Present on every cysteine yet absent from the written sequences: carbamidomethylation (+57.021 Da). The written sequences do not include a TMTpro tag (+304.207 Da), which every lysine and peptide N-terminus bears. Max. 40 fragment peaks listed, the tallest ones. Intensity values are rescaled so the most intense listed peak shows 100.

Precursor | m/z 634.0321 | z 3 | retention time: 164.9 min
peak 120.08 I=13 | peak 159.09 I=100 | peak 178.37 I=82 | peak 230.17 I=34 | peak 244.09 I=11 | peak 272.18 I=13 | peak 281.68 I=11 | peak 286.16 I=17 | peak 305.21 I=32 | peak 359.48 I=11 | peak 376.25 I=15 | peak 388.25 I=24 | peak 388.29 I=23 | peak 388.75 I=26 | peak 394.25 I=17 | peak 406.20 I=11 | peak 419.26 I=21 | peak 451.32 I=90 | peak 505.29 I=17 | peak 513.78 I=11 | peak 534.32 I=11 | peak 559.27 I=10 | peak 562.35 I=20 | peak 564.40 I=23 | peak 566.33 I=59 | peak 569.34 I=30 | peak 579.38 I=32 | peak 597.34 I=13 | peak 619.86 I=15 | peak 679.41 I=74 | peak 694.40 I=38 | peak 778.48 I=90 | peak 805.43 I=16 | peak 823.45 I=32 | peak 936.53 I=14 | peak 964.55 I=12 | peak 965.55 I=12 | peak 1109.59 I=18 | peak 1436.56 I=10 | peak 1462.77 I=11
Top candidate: NFIVWLEDQK (prob. 99%)
Modified residues: only the fixed ones
Calculated mass: 1899.0751 Da
Bonds covered: 9 of 9
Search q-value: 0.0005
From protein: RNA transcription, translation and transport factor protein (RTRAF, Q9CQE8)
Organism: Mus musculus
Observed mass: 1899.074 Da
Identified fragments: 120.08 -> F immonium, 159.09 -> W immonium, 244.09 -> internal-DQ, 281.68 -> y2-NH3++, 286.16 -> internal-VW, 305.21 -> intact tag, 419.26 -> b1, 451.32 -> y1, 562.35 -> y2-NH3, 566.33 -> b2, 579.38 -> y2, 679.41 -> b3, 694.40 -> y3, 778.48 -> b4, 805.43 -> y4-H2O, 823.45 -> y4, 936.53 -> y5, 964.55 -> b5, 965.55 -> b5 13C

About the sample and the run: Sampled organism(s): Mus musculus. Proteolytic enzyme: trypsin. Note that the data were acquired on Orbitrap Fusion Lumos with HCD fragmentation.